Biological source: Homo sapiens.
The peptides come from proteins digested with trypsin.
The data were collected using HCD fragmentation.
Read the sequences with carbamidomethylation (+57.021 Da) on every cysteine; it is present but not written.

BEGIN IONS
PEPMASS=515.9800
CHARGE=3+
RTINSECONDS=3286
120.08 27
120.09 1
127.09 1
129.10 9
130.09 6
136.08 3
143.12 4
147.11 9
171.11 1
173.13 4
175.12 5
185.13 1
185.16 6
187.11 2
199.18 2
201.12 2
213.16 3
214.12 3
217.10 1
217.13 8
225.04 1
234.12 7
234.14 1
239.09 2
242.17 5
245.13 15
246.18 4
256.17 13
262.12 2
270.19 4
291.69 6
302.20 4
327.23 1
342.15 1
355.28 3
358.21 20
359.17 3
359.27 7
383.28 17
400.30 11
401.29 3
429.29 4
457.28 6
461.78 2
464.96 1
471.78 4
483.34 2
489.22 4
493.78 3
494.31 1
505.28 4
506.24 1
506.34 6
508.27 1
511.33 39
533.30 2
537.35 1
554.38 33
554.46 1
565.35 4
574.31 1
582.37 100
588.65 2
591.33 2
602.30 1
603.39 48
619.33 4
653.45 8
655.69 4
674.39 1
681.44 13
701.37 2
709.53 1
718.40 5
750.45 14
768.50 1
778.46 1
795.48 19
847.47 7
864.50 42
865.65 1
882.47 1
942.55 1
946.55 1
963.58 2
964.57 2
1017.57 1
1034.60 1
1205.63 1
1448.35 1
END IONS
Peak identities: 147.11: y1, 246.18: y2, 359.27: y3, 506.34: y4, 603.39: y5, 302.20: y5++, 750.45: y6, 864.50: y7, 1034.60: y9, 270.19: b2, 383.28: b3, 511.33: b4, 256.17: b4++, 582.37: b5, 291.69: b5++, 681.44: b6, 795.48: b7, 942.55: b8, 471.78: b8++, 129.10: y1-H2O, 130.09: y1-NH3, 847.47: y7-NH3, 1017.57: y9-NH3, 127.09: b2-NH3++, 494.31: b4-NH3, 778.46: b7-NH3, 355.28: a3, 483.34: a4, 554.38: a5, 653.45: a6, 143.12: AV-CO internal, 171.11: AV internal, 185.16: LV-CO internal, 213.16: LV internal, 214.12: VN internal, 217.13: FP-CO internal, 234.12: NF-CO internal, 245.13: FP internal, 262.12: NF internal, 358.21: PFL internal, 359.17: NFP internal, 457.28: PFLV internal, 505.28: FPFL internal, 506.24: NFPF internal, 120.08: immonium F
First choice: RILQAVNFPFLVK selected as M+1, probability 90%
Modified residues: none
Elemental formula: C75H121N19O16
Calculated mass: 1543.9239 Da
Intensity explained: 84%
Protein match: cAMP-dependent protein kinase catalytic subunit alpha (PRKACA, P17612)
Observed mass: 1544.918 Da (M+1 peak)
Stretches of unproven order: R1-I2